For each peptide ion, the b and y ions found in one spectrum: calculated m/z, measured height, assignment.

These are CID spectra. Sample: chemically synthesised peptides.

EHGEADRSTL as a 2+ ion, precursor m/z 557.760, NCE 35
267.109, Intensität 285 (b2)
476.283, Intensität 214 (y4)
492.212, Intensität 285 (b9++)
493.239, Intensität 285 (y9++)
591.310, Intensität 214 (y5)
662.347, Intensität 357 (y6)
791.389, Intensität 71 (y7)
848.411, Intensität 999 (y8)

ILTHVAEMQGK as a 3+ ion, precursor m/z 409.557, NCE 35
227.175, Intensität 80 (b2)
282.679, Intensität 20 (b5++)
318.197, Intensität 10 (b6++)
332.193, Intensität 10 (y3)
381.694, Intensität 20 (y7++)
382.719, Intensität 10 (b7++)
450.224, Intensität 30 (y8++)
463.233, Intensität 30 (y4)
465.282, Intensität 20 (b4)
500.748, Intensität 999 (y9++)
557.290, Intensität 280 (y10++)
592.276, Intensität 40 (y5)
663.313, Intensität 50 (y6)
762.381, Intensität 30 (y7)

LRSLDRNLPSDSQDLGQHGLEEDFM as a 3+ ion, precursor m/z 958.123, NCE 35
428.243, Intensität 38 (b7++)
470.309, Intensität 19 (b4)
484.785, Intensität 77 (b8++)
585.336, Intensität 250 (b5)
634.341, Intensität 615 (b11++)
741.437, Intensität 38 (b6)
799.400, Intensität 999 (b14++)
840.344, Intensität 38 (y7)
855.480, Intensität 115 (b7)
884.453, Intensität 58 (b16++)
948.482, Intensität 38 (b17++)
977.403, Intensität 115 (y8)
1009.444, Intensität 38 (y18++)
1017.012, Intensität 480 (b18++)
1045.522, Intensität 96 (b19++)
1102.064, Intensität 192 (b20++)
1144.516, Intensität 192 (y20++)
1162.483, Intensität 77 (y10)
1166.586, Intensität 96 (b21++)
1231.107, Intensität 38 (b22++)
1258.572, Intensität 19 (y22++)
1267.675, Intensität 38 (b11)
1275.567, Intensität 192 (y11)
1288.620, Intensität 134 (b23++)
1302.088, Intensität 19 (y23++)
1362.155, Intensität 19 (b24++)
1390.594, Intensität 19 (y12)
1605.685, Intensität 134 (y14)

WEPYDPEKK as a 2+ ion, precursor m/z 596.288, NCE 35
275.208, Intensität 50 (y2)
316.129, Intensität 270 (b2)
438.727, Intensität 260 (y7++)
501.303, Intensität 150 (y4)
616.330, Intensität 20 (y5)
691.272, Intensität 70 (b5)
779.393, Intensität 20 (y6)
876.446, Intensität 999 (y7)
917.368, Intensität 80 (b7)
1045.463, Intensität 20 (b8)

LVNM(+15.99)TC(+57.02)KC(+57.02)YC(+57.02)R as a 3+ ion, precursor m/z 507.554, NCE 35
213.160, Intensität 50 (b2)
393.673, Intensität 10 (y5++)
498.213, Intensität 30 (y3)
524.212, Intensität 10 (y7++)
597.730, Intensität 30 (y8++)
654.751, Intensität 999 (y9++)
704.285, Intensität 130 (y10++)

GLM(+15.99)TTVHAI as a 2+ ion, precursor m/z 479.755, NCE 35
171.113, Intensität 50 (b2)
203.139, Intensität 30 (y2)
318.148, Intensität 140 (b3)
340.198, Intensität 160 (y3)
378.689, Intensität 20 (b7++)
394.702, Intensität 999 (y7++)
414.208, Intensität 110 (b8++)
419.196, Intensität 70 (b4)
439.266, Intensität 380 (y4)
451.244, Intensität 30 (y8++)
520.244, Intensität 100 (b5)
540.314, Intensität 160 (y5)
619.312, Intensität 30 (b6)
641.362, Intensität 519 (y6)
756.371, Intensität 50 (b7)
788.397, Intensität 300 (y7)
827.408, Intensität 60 (b8)

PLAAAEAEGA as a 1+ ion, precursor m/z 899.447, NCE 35
282.181, Intensität 30 (b3)
353.218, Intensität 50 (b4)
424.255, Intensität 100 (b5)
547.236, Intensität 30 (y6)
553.298, Intensität 300 (b6)
618.273, Intensität 40 (y7)
624.335, Intensität 360 (b7)
689.310, Intensität 40 (y8)
753.378, Intensität 999 (b8)
810.399, Intensität 330 (b9)

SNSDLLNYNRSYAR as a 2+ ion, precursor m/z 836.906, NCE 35
404.141, Intensität 30 (b4)
409.219, Intensität 10 (y3)
496.251, Intensität 80 (y4)
517.225, Intensität 30 (b5)
522.255, Intensität 20 (y8++)
578.797, Intensität 20 (y9++)
630.309, Intensität 20 (b6)
635.339, Intensität 999 (y10++)
692.852, Intensität 40 (y11++)
736.368, Intensität 40 (y12++)
749.850, Intensität 90 (b13++)
793.390, Intensität 10 (y13++)
907.416, Intensität 10 (b8)
929.459, Intensität 20 (y7)
1177.560, Intensität 40 (b10)
1427.655, Intensität 20 (b12)
1471.729, Intensität 20 (y12)
1498.692, Intensität 80 (b13)

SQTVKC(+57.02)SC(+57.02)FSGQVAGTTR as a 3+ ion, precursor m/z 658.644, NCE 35
216.098, Intensität 40 (b2)
276.167, Intensität 60 (y2)
317.146, Intensität 20 (b3)
366.704, Intensität 20 (y7++)
377.214, Intensität 80 (y3)
395.214, Intensität 40 (y8++)
396.189, Intensität 10 (b7++)
416.214, Intensität 130 (b4)
434.236, Intensität 579 (y4)
438.730, Intensität 50 (y9++)
476.205, Intensität 20 (b8++)
505.273, Intensität 949 (y5)
512.265, Intensität 100 (y10++)
544.309, Intensität 50 (b5)
549.739, Intensität 100 (b9++)
592.280, Intensität 110 (y11++)
593.255, Intensität 150 (b10++)
604.341, Intensität 470 (y6)
621.766, Intensität 150 (b11++)
635.796, Intensität 50 (y12++)
685.795, Intensität 240 (b12++)
704.340, Intensität 30 (b6)
715.811, Intensität 40 (y13++)
732.400, Intensität 140 (y7)
735.329, Intensität 999 (b13++)
770.848, Intensität 689 (b14++)
779.859, Intensität 90 (y14++)
789.421, Intensität 240 (y8)
791.372, Intensität 70 (b7)
799.359, Intensität 130 (b15++)
829.393, Intensität 110 (y15++)
849.882, Intensität 120 (b16++)
876.453, Intensität 190 (y9)
879.917, Intensität 500 (y16++)
900.406, Intensität 60 (b17++)
951.402, Intensität 50 (b8)
1023.522, Intensität 60 (y10)
1098.471, Intensität 60 (b9)
1185.503, Intensität 20 (b10)
1242.524, Intensität 40 (b11)

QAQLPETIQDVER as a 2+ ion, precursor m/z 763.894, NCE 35
304.162, Intensität 20 (y2)
328.162, Intensität 90 (b3)
403.230, Intensität 30 (y3)
441.246, Intensität 110 (b4)
518.257, Intensität 50 (y4)
543.775, Intensität 140 (y9++)
600.317, Intensität 50 (y10++)
646.315, Intensität 110 (y5)
664.346, Intensität 40 (y11++)
860.447, Intensität 70 (y7)
881.473, Intensität 20 (b8)
989.490, Intensität 20 (y8)
1086.543, Intensität 999 (y9)
1199.627, Intensität 100 (y10)
1327.685, Intensität 30 (y11)

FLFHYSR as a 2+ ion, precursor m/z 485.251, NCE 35
175.119, Intensität 40 (y1)
261.160, Intensität 260 (b2)
262.151, Intensität 110 (y2)
281.640, Intensität 220 (y4++)
354.679, Intensität 30 (b5++)
355.174, Intensität 979 (y5++)
398.195, Intensität 20 (b6++)
408.228, Intensität 40 (b3)
411.716, Intensität 260 (y6++)
425.214, Intensität 480 (y3)
545.287, Intensität 100 (b4)
562.273, Intensität 589 (y4)
708.350, Intensität 50 (b5)
709.342, Intensität 999 (y5)
795.382, Intensität 40 (b6)
822.426, Intensität 40 (y6)

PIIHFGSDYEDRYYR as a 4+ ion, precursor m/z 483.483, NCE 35
175.119, Intensität 10 (y1)
211.144, Intensität 70 (b2)
231.147, Intensität 70 (b4++)
251.126, Intensität 90 (y3++)
304.681, Intensität 50 (b5++)
324.228, Intensität 30 (b3)
329.177, Intensität 250 (y4++)
333.192, Intensität 50 (b6++)
376.708, Intensität 20 (b7++)
386.690, Intensität 809 (y5++)
434.222, Intensität 230 (b8++)
451.212, Intensität 50 (y6++)
461.287, Intensität 340 (b4)
477.561, Intensität 50 (b12+++)
490.881, Intensität 90 (y11+++)
501.246, Intensität 70 (y3)
515.753, Intensität 30 (b9++)
531.916, Intensität 20 (b13+++)
532.743, Intensität 380 (y7++)
536.567, Intensität 599 (y12+++)
574.262, Intensität 999 (y13+++)
580.275, Intensität 140 (b10++)
590.257, Intensität 180 (y8++)
608.355, Intensität 20 (b5)
611.957, Intensität 639 (y14+++)
633.773, Intensität 300 (y9++)
637.788, Intensität 20 (b11++)
657.347, Intensität 60 (y4)
662.284, Intensität 869 (y10++)
735.818, Intensität 410 (y11++)
797.370, Intensität 20 (b13++)
804.347, Intensität 120 (y12++)
867.436, Intensität 30 (b8)
1030.499, Intensität 20 (b9)

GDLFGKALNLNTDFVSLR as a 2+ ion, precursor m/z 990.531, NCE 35
286.140, Intensität 20 (b3)
375.235, Intensität 140 (y3)
433.208, Intensität 40 (b4)
474.303, Intensität 60 (y4)
490.230, Intensität 80 (b5)
618.325, Intensität 100 (b6)
621.372, Intensität 579 (y5)
622.835, Intensität 190 (b12++)
689.362, Intensität 310 (b7)
736.399, Intensität 130 (y6)
745.920, Intensität 190 (y13++)
774.431, Intensität 380 (y14++)
802.446, Intensität 280 (b8)
803.417, Intensität 120 (b15++)
837.446, Intensität 200 (y7)
847.965, Intensität 240 (y15++)
904.507, Intensität 979 (y16++)
916.489, Intensität 110 (b9)
951.489, Intensität 629 (y8)
962.020, Intensität 20 (y17++)
1029.573, Intensität 100 (b10)
1064.573, Intensität 450 (y9)
1143.616, Intensität 60 (b11)
1178.616, Intensität 839 (y10)
1244.663, Intensität 30 (b12)
1291.700, Intensität 759 (y11)
1359.690, Intensität 240 (b13)
1362.738, Intensität 999 (y12)
1490.833, Intensität 70 (y13)
1506.759, Intensität 20 (b14)
1547.854, Intensität 120 (y14)
1605.827, Intensität 70 (b15)
1692.859, Intensität 10 (b16)
1694.922, Intensität 10 (y15)
1805.943, Intensität 30 (b17)
1808.006, Intensität 20 (y16)